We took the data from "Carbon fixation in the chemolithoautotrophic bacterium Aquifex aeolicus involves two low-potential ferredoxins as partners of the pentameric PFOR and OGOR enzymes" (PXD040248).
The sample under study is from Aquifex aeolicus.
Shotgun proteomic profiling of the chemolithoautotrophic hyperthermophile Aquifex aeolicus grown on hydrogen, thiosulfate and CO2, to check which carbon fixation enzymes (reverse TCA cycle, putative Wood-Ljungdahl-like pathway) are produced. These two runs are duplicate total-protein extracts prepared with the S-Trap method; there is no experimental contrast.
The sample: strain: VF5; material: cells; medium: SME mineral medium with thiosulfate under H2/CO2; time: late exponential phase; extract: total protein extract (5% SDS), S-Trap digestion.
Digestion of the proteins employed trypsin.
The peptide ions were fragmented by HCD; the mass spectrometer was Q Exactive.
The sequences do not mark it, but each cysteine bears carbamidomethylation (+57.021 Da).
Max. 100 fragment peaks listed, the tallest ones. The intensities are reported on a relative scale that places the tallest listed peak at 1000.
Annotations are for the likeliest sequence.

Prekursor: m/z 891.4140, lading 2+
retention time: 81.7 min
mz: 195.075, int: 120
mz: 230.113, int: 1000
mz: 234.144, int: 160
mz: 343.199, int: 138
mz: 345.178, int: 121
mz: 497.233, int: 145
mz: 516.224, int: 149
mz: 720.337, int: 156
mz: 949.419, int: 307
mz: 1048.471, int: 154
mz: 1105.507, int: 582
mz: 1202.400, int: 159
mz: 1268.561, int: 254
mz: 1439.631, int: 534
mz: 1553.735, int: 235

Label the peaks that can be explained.
y2 +SK	234.144
y6	720.337
y8 +ND	949.419
y9 +V	1048.471
y10 +G	1105.507
y11 +Y	1268.561
y13 +GN	1439.631
b2 +TQ	230.113
b3 +I	343.199
y3-H2O	345.178
y9-NH3^2+	516.224
b5-NH3	497.233

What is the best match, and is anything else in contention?
* TQIGNYGVNDEDIESK (very high)